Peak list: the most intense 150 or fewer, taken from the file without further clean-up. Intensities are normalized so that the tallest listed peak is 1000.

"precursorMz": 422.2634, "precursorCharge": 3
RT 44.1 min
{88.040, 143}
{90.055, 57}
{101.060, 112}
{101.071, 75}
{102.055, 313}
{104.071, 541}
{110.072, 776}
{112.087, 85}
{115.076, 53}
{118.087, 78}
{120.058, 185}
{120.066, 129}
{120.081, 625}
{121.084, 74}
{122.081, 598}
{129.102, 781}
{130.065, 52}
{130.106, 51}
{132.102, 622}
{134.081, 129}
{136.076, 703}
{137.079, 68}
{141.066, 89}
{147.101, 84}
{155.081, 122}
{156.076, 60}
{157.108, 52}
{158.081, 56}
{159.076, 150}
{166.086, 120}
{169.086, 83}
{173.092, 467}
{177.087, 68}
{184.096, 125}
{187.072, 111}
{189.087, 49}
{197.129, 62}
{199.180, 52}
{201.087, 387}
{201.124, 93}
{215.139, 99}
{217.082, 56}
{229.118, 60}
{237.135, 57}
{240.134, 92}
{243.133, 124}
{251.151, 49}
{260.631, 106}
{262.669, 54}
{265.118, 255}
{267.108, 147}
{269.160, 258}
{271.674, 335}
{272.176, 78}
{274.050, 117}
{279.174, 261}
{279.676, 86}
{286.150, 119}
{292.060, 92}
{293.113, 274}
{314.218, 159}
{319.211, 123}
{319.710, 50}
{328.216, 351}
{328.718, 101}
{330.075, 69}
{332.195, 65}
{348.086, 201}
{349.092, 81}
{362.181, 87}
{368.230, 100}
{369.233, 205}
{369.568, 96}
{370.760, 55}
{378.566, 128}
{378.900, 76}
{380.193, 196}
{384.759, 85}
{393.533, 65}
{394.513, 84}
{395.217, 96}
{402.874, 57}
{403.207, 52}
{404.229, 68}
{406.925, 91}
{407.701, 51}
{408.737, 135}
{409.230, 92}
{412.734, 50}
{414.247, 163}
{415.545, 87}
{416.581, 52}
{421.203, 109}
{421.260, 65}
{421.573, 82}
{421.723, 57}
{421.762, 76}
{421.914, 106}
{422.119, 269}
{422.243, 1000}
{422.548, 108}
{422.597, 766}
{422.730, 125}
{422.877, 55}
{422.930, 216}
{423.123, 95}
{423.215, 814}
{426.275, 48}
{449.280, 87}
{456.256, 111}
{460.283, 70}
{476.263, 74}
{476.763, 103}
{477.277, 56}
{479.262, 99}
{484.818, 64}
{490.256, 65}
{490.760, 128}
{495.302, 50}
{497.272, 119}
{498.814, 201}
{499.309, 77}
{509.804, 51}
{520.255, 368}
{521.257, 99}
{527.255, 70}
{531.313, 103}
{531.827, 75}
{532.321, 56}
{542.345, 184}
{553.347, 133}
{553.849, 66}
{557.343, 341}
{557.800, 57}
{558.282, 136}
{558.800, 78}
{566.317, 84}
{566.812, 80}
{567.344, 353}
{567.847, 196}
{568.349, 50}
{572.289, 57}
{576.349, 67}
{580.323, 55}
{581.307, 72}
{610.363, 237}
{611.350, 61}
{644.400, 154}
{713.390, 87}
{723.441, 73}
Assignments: imm E (102.06), imm H (110.07), imm R-NH3 (112.09), y1 (132.10), y4-H2O++ (240.13), y2-H2O (251.15), b4-H2O++ (262.67), y2 (269.16), b4++ (271.67), b4++ isotope (272.18), b2 (286.15), b5-H2O++ (319.21), b5-H2O++ isotope (319.71), b5++ (328.22), b5++ isotope (328.72), y3 (368.23), b6++ (384.76), b3 (414.25), y7++ (426.28), b7++ (449.28), y4-H2O (479.26), y4 (497.27), b8++ (498.81), b4 (542.35), b9++ (567.34), b9++ isotope (567.85), b9++ 2nd isotope (568.35), y5 (610.36), y6 (723.44)
Top hit: REKKILEVHI (confidence 99%)
Modified residues: none
Formula: C57H101N17O15
Precursor mass error: +1.6 ppm
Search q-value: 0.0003
Protein: DnaJ homolog subfamily A member 1 (DNAJA1, P31689)
Protein positions: 203-212
Observed mass: 1263.768 Da
Stretches of unproven order: R1-E2

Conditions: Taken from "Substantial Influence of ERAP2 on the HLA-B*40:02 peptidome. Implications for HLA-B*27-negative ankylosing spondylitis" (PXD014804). Taxonomy: Homo sapiens. Sample conditions: strain: HMy2.C1R transfected with HLA-B*40:02; material: B lymphoblastoid cells; extract: HLA class I-bound peptides (W6/32 immunoaffinity, acid elution). There was no protease digestion in this experiment. Acquisition: HCD on Q Exactive.